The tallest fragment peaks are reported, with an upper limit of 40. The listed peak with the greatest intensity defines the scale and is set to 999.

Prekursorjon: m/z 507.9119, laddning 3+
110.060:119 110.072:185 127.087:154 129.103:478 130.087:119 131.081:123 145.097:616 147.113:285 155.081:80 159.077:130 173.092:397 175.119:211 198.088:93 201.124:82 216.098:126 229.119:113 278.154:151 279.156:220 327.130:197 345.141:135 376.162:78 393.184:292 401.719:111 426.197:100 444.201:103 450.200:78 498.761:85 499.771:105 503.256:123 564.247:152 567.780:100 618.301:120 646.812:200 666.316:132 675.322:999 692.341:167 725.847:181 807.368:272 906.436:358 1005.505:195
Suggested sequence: ATGGTEVVDKNC(+71.04)EK
Assignment confidence: 75%
Assigned peaks:
110.060:119 [n/a] 110.072:185 [n/a] 127.087:154 [n/a] 129.103:478 [y1-H2O] 130.087:119 [y1-NH3] 131.081:123 [TG-CO internal] 145.097:616 [a2] 147.113:285 [y1] 155.081:80 [b2-H2O] 159.077:130 [TG internal] 173.092:397 [b2] 175.119:211 [n/a] 198.088:93 [TGG-H2O internal] 201.124:82 [EV-CO internal] 216.098:126 [TGG internal] 229.119:113 [EV internal] 278.154:151 [n/a] 279.156:220 [n/a] 327.130:197 [n/a] 345.141:135 [GGTE internal] 376.162:78 [n/a] 393.184:292 [n/a] 401.719:111 [n/a] 426.197:100 [n/a] 444.201:103 [n/a] 450.200:78 [y3] 498.761:85 [n/a] 499.771:105 [n/a] 503.256:123 [y8²⁺] 564.247:152 [y4] 567.780:100 [y9²⁺] 618.301:120 [y10²⁺] 646.812:200 [y11²⁺] 666.316:132 [y12-H2O²⁺] 675.322:999 [y12²⁺] 692.341:167 [y5] 725.847:181 [y13²⁺] 807.368:272 [y6] 906.436:358 [y7] 1005.505:195 [y8]

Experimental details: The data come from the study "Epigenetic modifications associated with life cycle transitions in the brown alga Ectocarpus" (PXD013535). Biological source: Ectocarpus siliculosus. Sample conditions: strain: Ec32; material: histones from isolated nuclei; extract: acid-extracted histones, SDS-PAGE gel band, protease digest. The proteins had been digested by trypsin. Instrument: Q Exactive HF-X, HCD.